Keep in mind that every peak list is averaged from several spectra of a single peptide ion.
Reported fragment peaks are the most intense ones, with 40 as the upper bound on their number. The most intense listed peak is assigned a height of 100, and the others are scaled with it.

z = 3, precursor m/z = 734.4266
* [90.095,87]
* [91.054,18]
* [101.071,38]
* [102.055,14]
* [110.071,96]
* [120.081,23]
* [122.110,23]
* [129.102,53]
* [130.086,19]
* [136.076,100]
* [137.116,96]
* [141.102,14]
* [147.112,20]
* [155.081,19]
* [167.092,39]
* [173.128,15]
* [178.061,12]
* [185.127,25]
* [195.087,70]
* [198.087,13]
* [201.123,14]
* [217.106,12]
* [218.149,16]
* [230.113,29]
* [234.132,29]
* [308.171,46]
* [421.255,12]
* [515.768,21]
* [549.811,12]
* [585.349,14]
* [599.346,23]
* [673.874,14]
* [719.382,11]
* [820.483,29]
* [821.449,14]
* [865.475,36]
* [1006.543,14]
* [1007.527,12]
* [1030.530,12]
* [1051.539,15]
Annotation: {"147.112": "y1+ +K", "218.149": "y2+ +A", "673.874": "y13++", "129.102": "y1-H2O+", "130.086": "y1-NH3+", "201.123": "y2-NH3+", "101.071": "imm(Q)", "110.071": "imm(H)"}
Proposed sequence: KTLLTQVAPPGVTAH[+57.0215]VVDVAK
Assignment confidence: tentative, 50%
Alternatives: KTLLTQVAPPGVTAHVVD[+57.0215]VAK [speculative, 5%]

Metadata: The material is from Escherichia coli. Fragmentation by HCD.